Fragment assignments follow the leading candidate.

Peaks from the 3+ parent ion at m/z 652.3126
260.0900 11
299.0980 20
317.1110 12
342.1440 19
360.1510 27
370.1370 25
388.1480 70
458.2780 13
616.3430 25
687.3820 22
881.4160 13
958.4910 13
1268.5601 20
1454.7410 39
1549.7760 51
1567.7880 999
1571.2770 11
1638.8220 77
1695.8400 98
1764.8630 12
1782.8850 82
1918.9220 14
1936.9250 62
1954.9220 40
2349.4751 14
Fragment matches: 458.28: y4 | 616.34: y6 | 687.38: y7 | 958.49: y10 | 1454.74: y15 | 1567.79: y16 | 1638.82: y17 | 1695.84: y18 | 1782.89: y19 | 260.09: b3 | 317.11: b4 | 388.15: b5 | 1268.56: b14 | 1549.78: y16-H2O | 1764.86: y19-H2O | 299.10: b4-H2O | 370.14: b5-H2O | 360.15: a5 | 1954.92: p
Likeliest peptide: GDSGAP[Oxidation]GERGPP[Oxidation]GTAGTP[Oxidation]GLR
Estimated confidence: 40%
Next best: -
Precursor neutral mass: 1953.916 Da

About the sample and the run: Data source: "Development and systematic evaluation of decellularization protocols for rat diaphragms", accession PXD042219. This sample is of Rattus norvegicus origin. Proteolysis was carried out with trypsin. These spectra were measured on impact II.